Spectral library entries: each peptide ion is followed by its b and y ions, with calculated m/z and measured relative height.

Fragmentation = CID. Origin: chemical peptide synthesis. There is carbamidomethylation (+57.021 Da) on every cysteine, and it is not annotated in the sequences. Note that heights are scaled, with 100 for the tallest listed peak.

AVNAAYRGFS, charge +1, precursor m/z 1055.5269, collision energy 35
746.394 (100) b7
950.484 (81) b9
771.378 (23) y7
803.416 (19) b8
590.293 (12) b6
700.341 (12) y6
427.230 (10) b5
885.421 (6) y8
629.304 (6) y5
466.241 (5) y4
356.193 (4) b4
984.490 (3) y9
310.140 (1) y3

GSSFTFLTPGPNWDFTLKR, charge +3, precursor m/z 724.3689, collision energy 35
665.849 (100) y11++
772.915 (54) y13++
846.449 (50) y14++
896.973 (46) y15++
716.373 (26) y12++
841.409 (12) b8
970.507 (8) y16++
664.414 (7) y5
617.322 (6) y10++
627.277 (5) b6
1014.023 (5) y17++
480.209 (4) b5
740.361 (4) b7
332.711 (4) y5++
379.161 (1) b4
588.812 (1) y9++
540.285 (1) y8++
416.298 (1) y3
779.441 (1) y6
517.346 (1) y4
483.264 (1) y7++
998.994 (1) b18++
938.462 (1) b9
390.224 (1) y6++
965.520 (1) y7
1330.690 (1) y11
995.483 (1) b10
303.214 (1) y2
1206.579 (1) b12
1507.685 (1) b14
1176.616 (1) y9
1233.637 (1) y10
259.176 (1) y4++
232.093 (1) b3
1079.563 (1) y8
1057.539 (1) y18++
1092.536 (1) b11
1392.658 (1) b13
1654.754 (1) b15

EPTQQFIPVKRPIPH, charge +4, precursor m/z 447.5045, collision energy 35
520.972 (100) y13+++
401.917 (84) y10+++
315.199 (55) y8+++
472.295 (40) y8++
352.894 (32) y9+++
310.187 (5) y5++
528.837 (3) y9++
666.401 (2) y11++
584.267 (2) b5
584.822 (2) b10++
423.769 (2) y7++
602.372 (2) y10++
553.323 (1) y14+++
366.214 (1) y3
731.336 (1) b6
544.647 (1) b14+++
253.130 (1) y2
512.296 (1) b13+++
374.235 (1) y6++
156.077 (1) y1
328.150 (1) b3
227.103 (1) b2
463.266 (1) y4
456.209 (1) b4
282.848 (1) y7+++
619.367 (1) y5
232.137 (1) y4++
747.462 (1) y6
844.420 (1) b7
829.480 (1) y14++
442.251 (1) b11+++
711.399 (1) b12++
730.430 (1) y12++
941.473 (1) b8
207.127 (1) y5+++
767.941 (1) b13++
1056.668 (1) y9

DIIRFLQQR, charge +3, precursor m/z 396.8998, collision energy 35
480.791 (100) y7++
229.118 (14) b2
424.248 (7) y6++
431.236 (6) y3
379.732 (6) b6++
303.178 (3) y2
342.202 (1) b3
175.119 (1) y1
346.198 (1) y5++
443.761 (1) b7++
645.372 (1) b5
323.190 (1) b5++
216.122 (1) y3++
544.320 (1) y4
498.303 (1) b4
272.664 (1) y4++
537.333 (1) y8++
249.655 (1) b4++
691.389 (1) y5
758.456 (1) b6
152.092 (1) y2++
886.515 (1) b7
960.574 (1) y7

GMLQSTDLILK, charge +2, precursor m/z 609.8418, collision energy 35
515.811 (100) y9++
789.472 (82) y7
917.530 (53) y8
601.392 (37) y5
702.440 (27) y6
959.487 (25) b9
1072.571 (22) b10
302.153 (20) b3
430.212 (18) b4
1030.614 (16) y9
260.197 (15) y2
517.244 (13) b5
459.269 (10) y8++
373.281 (9) y3
846.403 (7) b8
189.069 (7) b2
486.365 (7) y4
581.331 (5) y10++
733.319 (4) b7
301.200 (1) y5++
618.292 (1) b6
395.239 (1) y7++

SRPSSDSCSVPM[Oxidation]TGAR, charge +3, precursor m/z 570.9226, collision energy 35
648.313 (100) y6
532.227 (76) b10++
324.660 (27) y6++
1063.447 (9) b10
482.693 (6) b9++
439.177 (5) b8++
834.414 (4) y8
374.195 (3) y7++
747.382 (3) y7
630.284 (3) b6
404.225 (3) y4
964.379 (3) b9
654.271 (3) b12++
704.795 (2) b13++
768.825 (2) b15++
551.261 (2) y5
515.257 (2) b5
541.242 (2) y10++
428.225 (2) b4
734.314 (2) y14++
717.316 (2) b7
244.140 (2) b2
733.306 (1) b14++
877.347 (1) b8
303.178 (1) y3
359.162 (1) b7++
497.726 (1) y9++
417.711 (1) y8++
315.646 (1) b6++
175.119 (1) y1
994.444 (1) y9
258.132 (1) b5++
580.754 (1) b11++
598.755 (1) y11++
246.156 (1) y2
642.271 (1) y12++
341.193 (1) b3
812.364 (1) y15++
214.616 (1) b4++
276.134 (1) y5++
171.100 (1) b3++
1081.476 (1) y10

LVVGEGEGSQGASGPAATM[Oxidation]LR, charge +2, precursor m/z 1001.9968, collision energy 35
895.921 (100) y19++
919.467 (100) y9
832.435 (89) y8
1047.525 (79) y11
846.386 (69) y18++
1319.637 (54) y14
775.413 (44) y7
1084.527 (42) b12
536.286 (42) y4
1171.559 (38) b13
1467.707 (34) b17
956.468 (33) b10
1175.584 (31) y12
1505.701 (31) y16
607.323 (29) y5
1396.670 (21) b16
1228.580 (19) b14
990.504 (17) y10
1262.616 (17) y13
684.356 (14) b7
828.410 (14) b9
1828.875 (12) b20
1448.680 (10) y15
435.238 (10) y3
1691.765 (9) y18
945.455 (8) y20++
1568.755 (8) b18
753.354 (8) y16++
498.292 (8) b5
741.378 (7) b8
817.876 (6) y17++
1013.490 (5) b11
1715.791 (4) b19
1634.744 (3) y17
724.844 (3) y15++
678.360 (3) y6
555.314 (3) b6
660.322 (2) y14++
1325.633 (2) b15
288.203 (1) y2
524.266 (1) y11++
1790.834 (1) y19
312.228 (1) b3
588.296 (1) y12++
369.250 (1) b4

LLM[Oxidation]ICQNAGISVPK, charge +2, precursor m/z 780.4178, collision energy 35
667.334 (100) y12++
1316.670 (57) b12
1073.541 (44) y10
723.876 (43) y13++
430.266 (43) y4
1186.625 (39) y11
1130.570 (38) b10
244.166 (33) y2
600.372 (28) y6
374.211 (25) b3
1217.602 (24) b11
1017.486 (24) b9
913.510 (23) y9
343.234 (21) y3
1413.723 (21) b13
671.409 (20) y7
487.295 (18) b4
1333.660 (17) y12
543.350 (17) y5
960.464 (15) b8
647.326 (14) b5
889.427 (14) b7
537.274 (11) y10++
457.259 (9) y9++
785.452 (6) y8
393.229 (3) y8++
775.384 (2) b6
227.175 (1) b2